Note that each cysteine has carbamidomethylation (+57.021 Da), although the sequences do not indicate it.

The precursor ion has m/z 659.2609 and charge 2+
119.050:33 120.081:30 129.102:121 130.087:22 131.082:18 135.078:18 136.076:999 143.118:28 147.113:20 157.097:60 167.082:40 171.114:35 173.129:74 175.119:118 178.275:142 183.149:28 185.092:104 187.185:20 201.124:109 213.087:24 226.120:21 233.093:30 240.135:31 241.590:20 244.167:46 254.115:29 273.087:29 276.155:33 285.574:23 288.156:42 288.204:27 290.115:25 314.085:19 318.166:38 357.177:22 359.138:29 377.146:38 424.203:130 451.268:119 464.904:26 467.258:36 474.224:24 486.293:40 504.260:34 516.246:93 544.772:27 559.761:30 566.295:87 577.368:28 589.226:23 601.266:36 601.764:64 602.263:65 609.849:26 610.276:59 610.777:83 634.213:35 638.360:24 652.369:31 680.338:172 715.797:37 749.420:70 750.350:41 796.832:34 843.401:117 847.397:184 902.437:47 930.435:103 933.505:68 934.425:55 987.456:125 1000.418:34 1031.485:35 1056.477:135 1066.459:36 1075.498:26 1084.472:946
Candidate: YS(+79.97)GSYNDYLR
Confidence: 99%
Close rivals: n/a
Elemental formula: C55H77N14O22P; Calculated monoisotopic mass: 1316.5074 Da; Precursor mass error: -0.2 ppm; Neutral mass: 1316.507 Da; Order taken from the database: Y1-S2
Peaks accounted for: 136.076 is imm. Y, 680.338 is y5, 1056.477 is y9-H3PO4, 987.456 is y8, 451.268 is y3, 175.119 is y1, 843.401 is y6, 930.435 is y7, 566.295 is y4, 610.777 is parent-H3PO4 2+ isotope, 610.276 is parent-H3PO4 2+, 377.146 is b4-H3PO4, 233.093 is b2-H3PO4, 288.204 is y2, 290.115 is b3-H3PO4

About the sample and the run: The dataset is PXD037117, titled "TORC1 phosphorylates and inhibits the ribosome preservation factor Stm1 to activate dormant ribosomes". Species listed for the study: Saccharomyces cerevisiae and Homo sapiens. Sample conditions: extract: phosphopeptides (Fe(III)-IMAC enrichment). Run on Orbitrap Fusion Lumos.